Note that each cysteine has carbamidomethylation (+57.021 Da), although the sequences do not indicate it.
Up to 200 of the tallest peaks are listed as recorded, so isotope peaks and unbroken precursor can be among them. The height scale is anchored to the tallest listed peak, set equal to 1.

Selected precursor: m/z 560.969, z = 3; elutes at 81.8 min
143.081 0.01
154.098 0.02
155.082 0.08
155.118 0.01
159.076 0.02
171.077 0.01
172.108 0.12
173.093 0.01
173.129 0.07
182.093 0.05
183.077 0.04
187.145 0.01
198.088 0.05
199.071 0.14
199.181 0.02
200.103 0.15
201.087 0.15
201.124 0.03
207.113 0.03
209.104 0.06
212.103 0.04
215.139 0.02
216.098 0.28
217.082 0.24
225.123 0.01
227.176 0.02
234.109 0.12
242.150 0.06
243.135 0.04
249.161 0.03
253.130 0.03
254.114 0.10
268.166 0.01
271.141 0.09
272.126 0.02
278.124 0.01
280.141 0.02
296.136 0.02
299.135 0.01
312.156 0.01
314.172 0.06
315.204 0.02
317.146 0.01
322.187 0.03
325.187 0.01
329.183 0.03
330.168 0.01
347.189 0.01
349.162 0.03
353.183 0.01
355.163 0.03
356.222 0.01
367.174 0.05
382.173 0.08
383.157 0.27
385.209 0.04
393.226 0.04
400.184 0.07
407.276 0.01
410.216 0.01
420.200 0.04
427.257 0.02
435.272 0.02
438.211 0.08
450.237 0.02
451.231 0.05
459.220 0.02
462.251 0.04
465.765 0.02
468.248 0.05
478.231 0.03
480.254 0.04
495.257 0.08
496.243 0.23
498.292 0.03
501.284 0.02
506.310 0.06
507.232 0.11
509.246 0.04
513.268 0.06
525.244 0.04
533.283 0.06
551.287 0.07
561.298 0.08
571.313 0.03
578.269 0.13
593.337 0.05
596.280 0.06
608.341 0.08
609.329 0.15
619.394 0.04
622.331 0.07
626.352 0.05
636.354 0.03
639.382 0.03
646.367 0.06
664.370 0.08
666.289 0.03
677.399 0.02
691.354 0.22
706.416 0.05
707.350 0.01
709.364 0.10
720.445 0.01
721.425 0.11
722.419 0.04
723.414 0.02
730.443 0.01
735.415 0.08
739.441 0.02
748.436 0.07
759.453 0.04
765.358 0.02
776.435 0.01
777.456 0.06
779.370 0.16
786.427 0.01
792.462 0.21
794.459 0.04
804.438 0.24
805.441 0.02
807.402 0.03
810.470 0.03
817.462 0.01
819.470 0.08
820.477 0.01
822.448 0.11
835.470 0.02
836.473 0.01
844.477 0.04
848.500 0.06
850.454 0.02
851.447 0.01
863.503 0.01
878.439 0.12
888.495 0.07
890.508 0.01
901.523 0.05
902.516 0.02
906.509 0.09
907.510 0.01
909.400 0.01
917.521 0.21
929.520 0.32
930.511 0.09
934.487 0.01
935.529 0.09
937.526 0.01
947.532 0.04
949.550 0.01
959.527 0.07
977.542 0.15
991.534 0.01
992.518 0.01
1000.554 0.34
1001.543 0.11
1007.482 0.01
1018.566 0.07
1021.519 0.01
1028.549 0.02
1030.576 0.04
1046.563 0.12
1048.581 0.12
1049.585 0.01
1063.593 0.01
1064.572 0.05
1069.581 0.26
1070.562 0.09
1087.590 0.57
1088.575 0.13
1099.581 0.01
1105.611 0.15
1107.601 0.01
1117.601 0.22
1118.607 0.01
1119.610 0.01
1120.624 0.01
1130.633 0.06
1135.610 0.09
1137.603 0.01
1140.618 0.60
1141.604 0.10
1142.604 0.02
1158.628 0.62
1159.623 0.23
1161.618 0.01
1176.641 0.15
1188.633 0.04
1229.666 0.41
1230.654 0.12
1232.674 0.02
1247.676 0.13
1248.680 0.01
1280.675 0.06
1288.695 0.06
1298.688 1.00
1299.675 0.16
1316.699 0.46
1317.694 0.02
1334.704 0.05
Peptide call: QAAELLLAHASAASLQS - almost certain, 99%
Formula: C72H121N21O25
Monoisotopic mass: 1679.8842 Da
Intensity explained: 49%
Bond coverage: 14 of 16
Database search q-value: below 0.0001
Source protein: MICOS complex subunit MIC60 (g.31309, A0A1B6GI26)
Protein positions: 94-110
Observed mass: 1679.885 Da
Peaks accounted for:
234.11,y2
347.19,y3
200.10,b2
271.14,b3
400.18,b4
513.27,b5
626.35,b6
739.44,b7
810.47,b8
947.53,b9
1018.57,b10
1105.61,b11
1176.64,b12
1247.68,b13
1334.70,b14
216.10,y2-18
217.08,y2-17
329.18,y3-18
330.17,y3-17
182.09,b2-18
183.08,b2-17
253.13,b3-18
254.11,b3-17
382.17,b4-18
383.16,b4-17
495.26,b5-18
496.24,b5-17
608.34,b6-18
609.33,b6-17
721.43,b7-18
792.46,b8-18
929.52,b9-18
930.51,b9-17
1000.55,b10-18
1001.54,b10-17
1087.59,b11-18
1088.58,b11-17
1158.63,b12-18
1229.67,b13-18
1230.65,b13-17
1316.70,b14-18
172.11,a2
143.08,internal AA
159.08,internal AS
173.09,internal AE-28
173.13,internal SL-28
199.18,internal LL-28
201.09,internal AE
201.12,internal SL
209.10,internal AH
215.14,internal EL-28
225.12,internal EL-18
227.18,internal LL
242.15,internal LQ
243.14,internal EL
272.13,internal AAE
278.12,internal HAS-18
280.14,internal AHA
296.14,internal HAS
314.17,internal AEL
317.15,internal SAAS
322.19,internal LAH
367.17,internal AHAS
385.21,internal AAEL
393.23,internal LAHA
427.26,internal AELL
435.27,internal LLAH
1159.62,b12-18 iso1
1248.68,b13 iso1
1317.69,b14-18 iso1

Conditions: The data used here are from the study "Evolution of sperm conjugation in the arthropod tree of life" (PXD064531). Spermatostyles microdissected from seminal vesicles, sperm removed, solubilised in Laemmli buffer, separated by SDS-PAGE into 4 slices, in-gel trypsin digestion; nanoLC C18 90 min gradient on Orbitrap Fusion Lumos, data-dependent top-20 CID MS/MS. The sample: organism: Cuerna striata; material: spermatostyles (pooled from several males); extract: SDS-PAGE gel slice, in-gel tryptic digest; fraction: gel slice 2. The proteins had been digested by trypsin. The instrument used was Orbitrap Fusion Lumos.